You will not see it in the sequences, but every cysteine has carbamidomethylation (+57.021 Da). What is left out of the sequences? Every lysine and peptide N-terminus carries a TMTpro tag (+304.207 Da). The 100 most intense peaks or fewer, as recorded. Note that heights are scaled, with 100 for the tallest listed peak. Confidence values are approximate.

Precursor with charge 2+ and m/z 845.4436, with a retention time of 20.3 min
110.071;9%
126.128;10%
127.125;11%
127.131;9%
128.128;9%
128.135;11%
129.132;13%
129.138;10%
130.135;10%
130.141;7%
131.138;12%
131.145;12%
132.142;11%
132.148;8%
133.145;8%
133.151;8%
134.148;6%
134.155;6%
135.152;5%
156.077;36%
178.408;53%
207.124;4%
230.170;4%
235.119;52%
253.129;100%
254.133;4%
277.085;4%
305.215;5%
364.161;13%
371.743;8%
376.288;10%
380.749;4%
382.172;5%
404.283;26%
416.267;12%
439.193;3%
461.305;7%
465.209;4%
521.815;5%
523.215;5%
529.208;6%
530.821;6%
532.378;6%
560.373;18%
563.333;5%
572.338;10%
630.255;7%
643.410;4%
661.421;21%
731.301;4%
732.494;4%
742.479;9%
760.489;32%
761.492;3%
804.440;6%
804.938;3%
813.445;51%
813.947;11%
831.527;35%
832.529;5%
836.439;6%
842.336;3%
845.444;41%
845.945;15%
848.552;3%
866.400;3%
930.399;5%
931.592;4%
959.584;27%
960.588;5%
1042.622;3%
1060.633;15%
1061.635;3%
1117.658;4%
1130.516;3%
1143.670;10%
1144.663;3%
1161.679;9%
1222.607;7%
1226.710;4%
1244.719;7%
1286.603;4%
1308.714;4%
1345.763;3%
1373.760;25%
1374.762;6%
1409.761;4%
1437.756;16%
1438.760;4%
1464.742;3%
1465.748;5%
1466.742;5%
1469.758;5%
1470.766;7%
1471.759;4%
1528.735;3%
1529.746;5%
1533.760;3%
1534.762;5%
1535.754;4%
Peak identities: 253.129 = y2, 235.119 = y2-18, 813.445 = p-64^2, 845.444 = p^2, 156.077 = y1, 831.527 = b6, 760.489 = b5, 959.584 = b7, 404.283 = b1, 1373.760 = b11-64, 661.421 = b4, 560.373 = b3, 1437.756 = b11, 1060.633 = b8, 845.945 = p^2 isotope, 364.161 = y3-18, 129.132 = reporter ion, 131.145 = reporter ion, 131.138 = reporter ion, 128.135 = reporter ion, 813.947 = p-64^2 isotope, 127.125 = reporter ion, 132.142 = reporter ion, 130.135 = reporter ion, 1143.670 = b9-18, 126.128 = reporter ion, 376.288 = a1, 129.138 = reporter ion, 128.128 = reporter ion, 742.479 = b5-18, 1161.679 = b9, 110.071 = immonium H, 127.131 = reporter ion, 133.145 = reporter ion, 133.151 = reporter ion, 132.148 = reporter ion, 130.141 = reporter ion, 461.305 = b2, 1244.719 = b10-64, 1222.607 = y12-64, 630.255 = y5, 836.439 = p-18^2, 1374.762 = b11-64 isotope, 134.155 = reporter ion, 529.208 = y4, 134.148 = reporter ion, 532.378 = a3, 135.152 = reporter ion, 960.588 = b7 isotope, 832.529 = b6 isotope, 305.215 = tag ion, 382.172 = y3, 930.399 = y8, 1286.603 = y12, 643.410 = b4-18, 1308.714 = b10, 465.209 = y4-64, 931.592 = a7, 732.494 = a5, 731.301 = y6, 254.133 = y2 isotope, 277.085 = internal M[Oxidation]E, 1438.760 = b11 isotope, 1409.761 = a11, 866.400 = y8-64, 1042.622 = b8-18, 761.492 = b5 isotope, 1130.516 = y10, 1061.635 = b8 isotope, 1144.663 = b9-18 isotope, 842.336 = y7-17
Peptide: VGVTVAQTTM[Oxidation]EPH
Confidence: confident, 99%
Mass error: -0.1 ppm
Explained intensity: 82%
Bond coverage: 12 of 12
Protein match: Glutamine--tRNA ligase (QARS1, P47897)
Species: Homo sapiens
Specificity: one end was not made by the enzyme
Residues the ladder does not order: none

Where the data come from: The sample comes from Homo sapiens. Sample details: strain: HCT116; material: cell lysate; extract: soluble fraction after 48-58 °C heat gradient; multiplexed treatments: water control, O-acetyl-ADP-ribose, ADP-ribose, nicotinamide, NAD, AMP (1 mM each). Cleavage enzyme: trypsin. The spectra come from Orbitrap Fusion Lumos, and fragmentation was by HCD.